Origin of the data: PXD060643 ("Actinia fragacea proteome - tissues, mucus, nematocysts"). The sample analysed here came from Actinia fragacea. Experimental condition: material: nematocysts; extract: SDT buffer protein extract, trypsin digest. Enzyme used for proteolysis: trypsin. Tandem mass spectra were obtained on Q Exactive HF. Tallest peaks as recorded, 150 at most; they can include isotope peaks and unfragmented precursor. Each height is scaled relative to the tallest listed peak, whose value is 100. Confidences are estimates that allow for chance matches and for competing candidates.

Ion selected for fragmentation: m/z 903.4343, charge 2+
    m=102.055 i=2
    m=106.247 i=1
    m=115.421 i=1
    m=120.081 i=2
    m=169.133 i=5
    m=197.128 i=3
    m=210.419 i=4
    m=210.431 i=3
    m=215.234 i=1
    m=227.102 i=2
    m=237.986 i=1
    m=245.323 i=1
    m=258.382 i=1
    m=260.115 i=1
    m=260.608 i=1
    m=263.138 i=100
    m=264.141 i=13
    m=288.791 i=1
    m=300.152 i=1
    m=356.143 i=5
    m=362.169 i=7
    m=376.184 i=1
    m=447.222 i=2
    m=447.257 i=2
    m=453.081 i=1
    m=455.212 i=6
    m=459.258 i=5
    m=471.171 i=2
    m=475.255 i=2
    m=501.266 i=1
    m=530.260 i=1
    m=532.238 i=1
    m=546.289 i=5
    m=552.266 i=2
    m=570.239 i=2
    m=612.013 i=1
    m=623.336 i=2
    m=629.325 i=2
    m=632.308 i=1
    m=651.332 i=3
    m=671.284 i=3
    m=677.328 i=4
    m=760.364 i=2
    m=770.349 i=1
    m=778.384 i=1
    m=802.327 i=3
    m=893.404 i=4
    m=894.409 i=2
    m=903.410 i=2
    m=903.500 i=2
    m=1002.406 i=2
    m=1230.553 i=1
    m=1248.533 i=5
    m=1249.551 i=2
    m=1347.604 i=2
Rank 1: VFDLAMTDPEEVPVPF
Posterior probability: 99%
Elemental formula: C84H124N16O26S | Monoisotopic mass: 1804.8593 Da | Cleavages seen: 9 of 15 | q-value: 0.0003 | Precursor neutral mass: 1804.854 Da
Assignments:
mz,ion
102.055,Imm-E
120.081,Imm-F
169.133,internal VP-CO
197.128,internal VP
227.102,internal PE
263.138,y2+
264.141,y2+ M+1
300.152,internal DLA
356.143,internal PEE
362.169,b3+
376.184,internal FDL
447.222,internal FDLA
447.257,a4+
455.212,internal PEEV
459.258,y4+
471.171,internal DPEE
475.255,b4+
546.289,b5+
552.266,internal PEEVP
651.332,internal PEEVPV
677.328,b6+
760.364,b7-H2O+
778.384,b7+
893.404,b8+
894.409,b8+ M+1
1248.533,b11+
1347.604,b12+